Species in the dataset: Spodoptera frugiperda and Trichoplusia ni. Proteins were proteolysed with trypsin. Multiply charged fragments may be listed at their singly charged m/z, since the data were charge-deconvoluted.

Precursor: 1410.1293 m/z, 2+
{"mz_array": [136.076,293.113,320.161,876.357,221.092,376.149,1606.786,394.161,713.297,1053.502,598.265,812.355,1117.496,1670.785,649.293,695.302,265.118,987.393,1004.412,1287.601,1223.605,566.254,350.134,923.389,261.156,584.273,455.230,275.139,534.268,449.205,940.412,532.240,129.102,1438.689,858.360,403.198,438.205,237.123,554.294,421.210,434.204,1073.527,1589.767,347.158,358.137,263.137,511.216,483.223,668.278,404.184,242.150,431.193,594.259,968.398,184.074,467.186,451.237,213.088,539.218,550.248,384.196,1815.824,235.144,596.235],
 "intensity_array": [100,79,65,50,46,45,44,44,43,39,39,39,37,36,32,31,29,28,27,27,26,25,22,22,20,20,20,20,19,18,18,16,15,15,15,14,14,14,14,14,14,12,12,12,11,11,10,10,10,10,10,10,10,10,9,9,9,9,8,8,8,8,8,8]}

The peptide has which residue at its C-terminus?
Lysine [K].

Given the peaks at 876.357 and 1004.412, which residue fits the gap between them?
The spacing of 128.055 matches glutamine (Q), whose residue mass is 128.059.

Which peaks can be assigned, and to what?
m/z 129.102: y1-H2O
m/z 136.076: imm(Y)
m/z 221.092: b2
m/z 235.144: int VY-CO
m/z 237.123: int TY-CO
m/z 242.150: int LQ
m/z 261.156: y2
m/z 263.137: int VY
m/z 265.118: int TY
m/z 293.113: int YE
m/z 320.161: b3
m/z 350.134: int YEG
m/z 376.149: int YET-H2O
m/z 394.161: int YET
m/z 434.204: y3-NH3
m/z 449.205: int GVYE
m/z 455.230: a4
m/z 483.223: b4
m/z 534.268: y4-CH4SO
m/z 554.294: int PASQGI
m/z 594.259: b5-H2O
m/z 598.265: y4
m/z 649.293: y5-CH4SO
m/z 695.302: b6-H2O
m/z 713.297: y5
m/z 812.355: y6-CH4SO
m/z 858.360: b7-H2O
m/z 876.357: y6
m/z 940.412: y7-CH4SO
m/z 1004.412: y7
m/z 1053.502: y8-CH4SO
m/z 1117.496: y8
m/z 1223.605: y10-CH4SO
m/z 1287.601: y10
m/z 1438.689: y12-CH4SO
m/z 1606.786: y14-CH4SO
m/z 1670.785: y14

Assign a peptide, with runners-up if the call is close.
{"YGVYETYEGSPASQGILQYDM[+15.9949]W[+3.9949]NK": "90%"}